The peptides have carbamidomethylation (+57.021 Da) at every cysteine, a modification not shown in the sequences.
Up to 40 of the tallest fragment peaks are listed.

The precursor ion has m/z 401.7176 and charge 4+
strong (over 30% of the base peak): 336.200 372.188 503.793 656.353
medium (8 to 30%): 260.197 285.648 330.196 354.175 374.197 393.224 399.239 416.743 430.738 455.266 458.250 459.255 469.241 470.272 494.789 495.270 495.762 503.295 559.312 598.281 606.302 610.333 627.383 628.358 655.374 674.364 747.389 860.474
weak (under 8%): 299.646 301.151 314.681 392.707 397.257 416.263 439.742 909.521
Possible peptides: {"DGKAPEPGALRDHLK": 0.99}
Modified residues: none
Molecular formula: C69H114N22O22
Mass error: -4.1 ppm
Explained intensity: 47%
Protein match: Non-ribosomal peptide synthase MxaA (MXAN_4525, Q1D3T0)
Residues: 976-990
Measured neutral mass: 1602.841 Da
Ions assigned:
mz,ion
260.197,y2
299.646,b6^2+
301.151,b3
336.200,y9^3+
354.175,b4-18
372.188,b4
397.257,y3
455.266,y8^2+
469.241,b5
494.789,y9-18^2+
503.793,y9^2+
559.312,y10-18^2+
598.281,b6
610.333,internal-PGALRD
909.521,y8

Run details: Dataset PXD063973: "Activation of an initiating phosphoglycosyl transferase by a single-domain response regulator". Origin (species): Myxococcus xanthus DK 1622. Conditions of this sample: strain: DK1622 background; material: cells. Digestion protease: trypsin. Spectra were recorded on Orbitrap Exploris 480 using HCD fragmentation.